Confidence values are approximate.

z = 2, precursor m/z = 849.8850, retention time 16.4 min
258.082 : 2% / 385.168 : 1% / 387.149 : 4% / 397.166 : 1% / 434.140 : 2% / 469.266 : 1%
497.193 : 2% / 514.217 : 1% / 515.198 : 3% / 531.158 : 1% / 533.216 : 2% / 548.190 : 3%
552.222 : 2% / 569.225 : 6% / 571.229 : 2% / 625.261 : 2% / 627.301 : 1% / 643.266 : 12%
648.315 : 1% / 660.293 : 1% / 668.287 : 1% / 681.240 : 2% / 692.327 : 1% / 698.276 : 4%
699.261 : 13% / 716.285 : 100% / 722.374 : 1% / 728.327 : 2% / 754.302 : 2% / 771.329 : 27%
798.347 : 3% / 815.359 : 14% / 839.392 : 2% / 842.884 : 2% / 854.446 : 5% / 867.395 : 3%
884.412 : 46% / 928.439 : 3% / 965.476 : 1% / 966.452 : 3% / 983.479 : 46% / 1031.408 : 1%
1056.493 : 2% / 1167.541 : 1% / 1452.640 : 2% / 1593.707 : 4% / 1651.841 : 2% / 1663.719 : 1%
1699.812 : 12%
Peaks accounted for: 387.149 is b(4) | 497.193 is b(5)-18 | 548.190 is y(5) | 625.261 is b(6)-18 | 643.266 is b(6) | 698.276 is y(7)-18 | 699.261 is y(7)-17 | 716.285 is y(7) | 754.302 is b(7)-17 | 771.329 is b(7) | 815.359 is y(8) | 867.395 is b(8)-17 | 884.412 is b(8) | 928.439 is y(9) | 965.476 is b(9)-18 | 966.452 is b(9)-17 | 983.479 is b(9) | 1056.493 is y(10) | 1167.541 is y(11)-17
Sequence: (ac)-SGAEQQQIVPANNGDE - fairly confident, 90%
Modifications: acetylation on the N-terminus; Molecular formula: C68H107N21O30; Calculated monoisotopic mass: 1697.7493 Da; Mass error: +3.6 ppm; Protein's organism: Caenorhabditis elegans; Neutral mass: 1697.755 Da; Order not shown by the fragments: S1-E4, P10-A11, N12-E16

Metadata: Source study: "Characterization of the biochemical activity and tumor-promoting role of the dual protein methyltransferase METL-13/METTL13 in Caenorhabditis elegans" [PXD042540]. The sample was obtained from Caenorhabditis elegans. The protease here was Glu-C.